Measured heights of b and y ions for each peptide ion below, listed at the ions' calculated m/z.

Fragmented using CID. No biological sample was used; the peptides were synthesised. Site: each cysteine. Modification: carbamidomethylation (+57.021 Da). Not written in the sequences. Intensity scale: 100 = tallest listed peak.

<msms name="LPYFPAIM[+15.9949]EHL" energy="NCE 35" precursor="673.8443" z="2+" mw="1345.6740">
<mz_values>211.144 269.161 365.184 374.207 398.203 413.710 487.244 521.276 545.239 568.776 608.297 617.302 618.329 658.323 689.366 729.360 802.450 826.413 949.485 973.481 1078.528 1136.544 1215.587 1233.597</mz_values>
<intensity_values>3.3 1.4 0.2 10.1 0.9 21.1 3.5 28.3 6.0 4.0 20.0 62.2 1.2 3.3 1.9 3.9 3.7 100.0 1.2 25.0 2.1 16.0 0.2 0.9</intensity_values>
<ion>"b2" "y2" "y6++" "b3" "y3" "y7++" "y8++" "b4" "y4" "y9++" "b10++" "y10++" "b5" "y5" "b6" "y6" "b7" "y7" "b8" "y8" "b9" "y9" "b10" "y10"</ion>
</msms>

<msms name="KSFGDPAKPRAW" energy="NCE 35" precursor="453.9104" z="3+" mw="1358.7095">
<mz_values>182.105 205.097 210.616 216.134 265.148 268.129 276.134 316.656 329.195 352.174 363.203 364.714 413.240 420.224 432.235 499.264 529.288 535.251 542.799 572.799 616.315 632.304 657.383 703.341 728.420 825.473 831.436 940.500 997.521</mz_values>
<intensity_values>0.1 0.3 0.1 0.2 0.7 0.1 0.1 0.2 1.5 0.1 0.2 0.5 100.0 0.2 0.2 1.3 12.2 21.3 0.1 8.5 33.6 0.1 1.7 3.1 0.5 0.6 0.1 0.1 0.1</intensity_values>
<ion>"b3++" "y1" "b4++" "b2" "y4++" "b5++" "y2" "b6++" "y5++" "b7++" "b3" "y6++" "y7++" "b4" "y3" "y9++" "y4" "b5" "b10++" "y10++" "y11++" "b6" "y5" "b7" "y6" "y7" "b8" "y8" "y9"</ion>
</msms>

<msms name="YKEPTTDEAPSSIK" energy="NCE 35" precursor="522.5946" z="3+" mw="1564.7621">
<mz_values>147.113 211.108 260.197 266.160 292.166 301.679 310.158 347.229 360.682 366.200 418.195 421.208 423.714 434.261 474.238 482.717 531.314 566.761 573.288 602.351 610.278 619.309 637.809 701.857 710.336 720.356 731.393 835.383 846.420 947.468 964.426 1035.463 1048.516 1274.611</mz_values>
<intensity_values>0.1 0.3 1.3 23.8 16.6 11.2 3.7 3.0 5.1 1.2 27.2 6.0 12.5 4.3 27.9 39.4 100.0 1.1 8.1 40.3 1.4 12.1 16.7 9.7 4.1 9.8 24.1 6.9 14.4 2.9 5.3 7.7 0.1 0.1</intensity_values>
<ion>"y1" "b3++" "y2" "y5++" "b2" "y6++" "b5++" "y3" "b6++" "y7++" "b7++" "b3" "y8++" "y4" "y9++" "b8++" "y5" "b10++" "y11++" "y6" "b11++" "b5" "y12++" "y13++" "b13++" "b6" "y7" "b7" "y8" "y9" "b8" "b9" "y10" "y12"</ion>
</msms>

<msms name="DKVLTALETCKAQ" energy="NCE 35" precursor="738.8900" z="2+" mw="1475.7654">
<mz_values>218.114 244.129 343.198 346.208 368.668 371.229 425.210 456.282 486.274 506.239 511.253 557.329 566.289 567.795 607.287 617.329 628.366 630.337 665.855 681.376 741.451 849.413 870.493 920.451 971.541 1021.498 1131.571 1134.582 1233.651 1259.666 1330.703</mz_values>
<intensity_values>2.0 6.6 15.4 8.7 0.1 0.3 1.0 23.8 0.3 15.8 2.3 15.6 10.3 2.1 44.7 0.8 26.6 8.6 100.0 64.1 2.8 53.3 30.2 49.3 15.9 66.1 14.3 52.1 19.8 19.2 21.7</intensity_values>
<ion>"y2" "b2" "b3" "y3" "y6++" "b7++" "y7++" "b4" "b9++" "y4" "y9++" "b5" "b10++" "y10++" "y5" "y11++" "b6" "b11++" "b12++" "y12++" "b7" "y7" "b8" "y8" "b9" "y9" "b10" "y10" "y11" "b11" "b12"</ion>
</msms>

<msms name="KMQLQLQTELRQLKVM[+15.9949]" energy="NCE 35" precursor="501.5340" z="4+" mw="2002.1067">
<mz_values>166.053 197.112 251.146 253.654 260.143 264.158 265.122 301.853 315.176 317.683 371.718 378.550 388.201 393.217 395.734 421.236 435.747 452.276 457.259 458.931 486.271 501.285 501.617 506.301 516.797 537.640 539.312 550.792 567.321 580.338 581.998 607.334 613.361 625.678 629.344 631.350 634.359 685.385 687.892 742.428 749.414 751.922 790.460 808.464 870.487 872.493 903.544 919.538 971.534 1100.577</mz_values>
<intensity_values>2.9 1.5 1.8 0.4 5.8 0.3 0.9 1.4 35.1 0.6 25.8 5.3 15.1 1.5 2.7 15.7 17.1 11.7 3.4 38.3 10.5 0.8 0.8 1.1 24.3 1.6 28.1 2.0 77.1 0.5 6.2 1.8 19.0 3.1 48.2 100.0 3.8 0.8 88.4 9.5 0.9 2.3 0.4 0.2 2.3 0.5 0.3 0.1 0.1 0.1</intensity_values>
<ion>"y1" "y3++" "b4++" "y4++" "b2" "y6+++" "y2" "y7+++" "b5++" "y5++" "b6++" "y9+++" "b3" "y3" "y6++" "y10+++" "b7++" "y7++" "b11+++" "y11+++" "b8++" "b4" "y12+++" "y4" "y8++" "b13+++" "y13+++" "b9++" "y9++" "b14+++" "y14+++" "b10++" "b15+++" "y15+++" "b5" "y10++" "y5" "b11++" "y11++" "b6" "b12++" "y12++" "y6" "y13++" "b7" "y14++" "y7" "b15++" "b8" "b9"</ion>
</msms>

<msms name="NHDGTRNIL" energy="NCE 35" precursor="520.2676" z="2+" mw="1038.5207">
<mz_values>245.186 252.109 258.169 263.106 341.157 359.229 367.136 398.178 424.158 454.720 463.246 515.330 616.378 673.399 681.306 788.426 795.349 908.433 925.485</mz_values>
<intensity_values>1.1 32.9 0.2 0.2 0.9 0.4 13.3 17.1 2.4 100.0 39.8 2.7 3.2 33.3 2.4 56.1 2.7 1.3 0.1</intensity_values>
<ion>"y2" "b2" "y4++" "b5++" "b6++" "y3" "b3" "b7++" "b4" "b8++" "y8++" "y4" "y5" "y6" "b6" "y7" "b7" "b8" "y8"</ion>
</msms>

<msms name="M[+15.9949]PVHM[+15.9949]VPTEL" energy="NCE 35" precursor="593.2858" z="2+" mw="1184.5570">
<mz_values>245.095 261.145 314.633 344.164 362.192 364.167 412.693 421.707 459.245 463.217 471.242 481.223 527.738 558.313 628.258 705.349 727.327 824.379 842.408 925.427 941.476 1038.529 1054.470</mz_values>
<intensity_values>1.5 4.1 0.2 2.4 1.8 0.8 3.6 0.2 73.8 6.3 0.3 3.3 100.0 2.3 2.4 0.9 95.3 2.4 3.3 11.9 1.2 0.6 3.7</intensity_values>
<ion>"b2" "y2" "b5++" "b3" "y3" "b6++" "b7++" "y7++" "y4" "b8++" "y8++" "b4" "b9++" "y5" "b5" "y6" "b6" "b7" "y7" "b8" "y8" "y9" "b9"</ion>
</msms>

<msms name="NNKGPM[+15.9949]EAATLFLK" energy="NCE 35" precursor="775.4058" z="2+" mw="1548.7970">
<mz_values>229.093 260.197 357.188 382.239 407.265 414.210 465.211 511.262 520.278 520.349 568.805 572.277 597.315 621.397 658.298 661.363 692.434 702.353 718.384 763.471 787.340 858.377 892.514 929.415 1030.462 1039.549 1136.602 1143.546 1193.623 1290.615 1321.718 1403.699</mz_values>
<intensity_values>3.2 4.5 8.4 2.3 10.5 7.2 0.8 2.0 8.8 8.8 2.9 6.5 8.6 9.8 7.7 91.7 9.4 10.7 33.4 12.0 1.1 3.4 8.4 8.6 4.2 2.7 26.0 9.1 100.0 11.2 4.8 10.2</intensity_values>
<ion>"b2" "y2" "b3" "y7++" "y3" "b4" "b9++" "b5" "y9++" "y4" "y10++" "b11++" "y11++" "y5" "b6" "y12++" "y6" "b13++" "y13++" "y7" "b7" "b8" "y8" "b9" "b10" "y9" "y10" "b11" "y11" "b12" "y12" "b13"</ion>
</msms>

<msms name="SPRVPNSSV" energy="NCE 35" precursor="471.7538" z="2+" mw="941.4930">
<mz_values>185.092 205.118 220.634 269.161 292.150 326.182 341.193 369.698 379.711 406.193 413.214 428.238 440.262 503.246 537.314 602.314 651.357 738.389 758.416 825.421 855.468</mz_values>
<intensity_values>1.1 14.5 0.1 0.2 4.9 4.9 8.4 12.0 0.2 0.9 100.0 4.1 47.8 28.5 2.8 8.4 22.6 28.9 2.7 15.1 0.1</intensity_values>
<ion>"b2" "y2" "b4++" "b5++" "y3" "b6++" "b3" "b7++" "y7++" "y4" "b8++" "y8++" "b4" "y5" "b5" "y6" "b6" "b7" "y7" "b8" "y8"</ion>
</msms>

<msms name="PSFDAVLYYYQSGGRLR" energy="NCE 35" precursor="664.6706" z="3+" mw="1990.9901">
<mz_values>251.166 288.203 323.193 332.160 387.222 444.304 447.187 468.754 501.326 518.225 550.286 558.347 617.293 631.817 645.379 688.359 730.377 737.894 773.412 773.438 830.926 852.904 893.440 904.460 909.446 936.501 947.976 1056.504 1099.564 1219.567 1262.628 1347.626</mz_values>
<intensity_values>0.1 0.3 0.2 1.0 0.7 0.1 7.7 1.7 1.1 3.6 4.3 0.3 3.8 16.8 1.9 31.3 2.2 23.6 29.4 29.4 35.6 0.4 0.8 100.0 0.7 0.1 74.3 0.1 0.2 0.2 0.1 0.1</intensity_values>
<ion>"y4++" "y2" "y6++" "b3" "y7++" "y3" "b4" "y8++" "y4" "b5" "y9++" "y5" "b6" "y10++" "y6" "y11++" "b7" "y12++" "y13++" "y7" "y14++" "b15++" "b8" "y15++" "b16++" "y8" "y16++" "b9" "y9" "b10" "y10" "b11"</ion>
</msms>